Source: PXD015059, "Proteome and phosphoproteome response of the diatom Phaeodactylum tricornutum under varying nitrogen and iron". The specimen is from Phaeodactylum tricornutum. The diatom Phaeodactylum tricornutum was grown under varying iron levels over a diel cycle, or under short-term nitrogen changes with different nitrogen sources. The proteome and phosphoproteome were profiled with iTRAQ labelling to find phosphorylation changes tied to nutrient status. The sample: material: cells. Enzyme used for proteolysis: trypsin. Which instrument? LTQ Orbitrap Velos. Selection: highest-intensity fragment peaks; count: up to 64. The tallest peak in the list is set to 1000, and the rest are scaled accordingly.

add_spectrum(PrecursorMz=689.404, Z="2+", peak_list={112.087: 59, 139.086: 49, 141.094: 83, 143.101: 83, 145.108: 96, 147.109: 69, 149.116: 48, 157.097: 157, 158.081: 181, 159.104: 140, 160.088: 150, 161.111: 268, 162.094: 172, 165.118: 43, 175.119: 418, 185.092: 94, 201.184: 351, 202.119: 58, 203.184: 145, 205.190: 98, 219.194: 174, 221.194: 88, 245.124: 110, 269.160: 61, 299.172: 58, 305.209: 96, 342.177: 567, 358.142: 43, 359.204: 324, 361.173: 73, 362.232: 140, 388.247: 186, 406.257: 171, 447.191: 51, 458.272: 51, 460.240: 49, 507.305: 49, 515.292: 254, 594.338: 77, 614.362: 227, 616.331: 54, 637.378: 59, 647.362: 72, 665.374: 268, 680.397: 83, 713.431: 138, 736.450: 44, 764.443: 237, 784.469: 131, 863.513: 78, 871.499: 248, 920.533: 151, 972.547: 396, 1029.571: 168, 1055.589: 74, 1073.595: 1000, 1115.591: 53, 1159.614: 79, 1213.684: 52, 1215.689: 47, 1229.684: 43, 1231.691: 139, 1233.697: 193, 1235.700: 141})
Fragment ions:
ion	m/z
y1	175.119
y3	359.204
y4	458.272
y5	515.292
y6	614.362
y7	713.431
y8	784.469
y9	871.499
y10	972.547
b1	406.257
b2	507.305
b3	594.338
b4	665.374
b5	764.443
b6	863.513
b7	920.533
y2-17	245.124
y3-17	342.177
y6-17(2+)	299.172
b4-18	647.362
a4	637.378
a5	736.450
parent-18(2+)	680.397
internal VG	157.097
internal PS	185.092
R-17 immonium	112.087
Call: [iTRAQ8plex]-TTSAVVGVPSR (prob. 99%)
Modified residues: an iTRAQ 8-plex tag on the N-terminus
Formula: C52[13C]7H104N17[15N]O19
Calculated monoisotopic mass: 1376.7930 Da
Explained intensity: 47%
From protein: Secreted protein (PHATR_46711, B5Y3J5)
Protein positions: 184-194
Residues the ladder does not order: P9-S10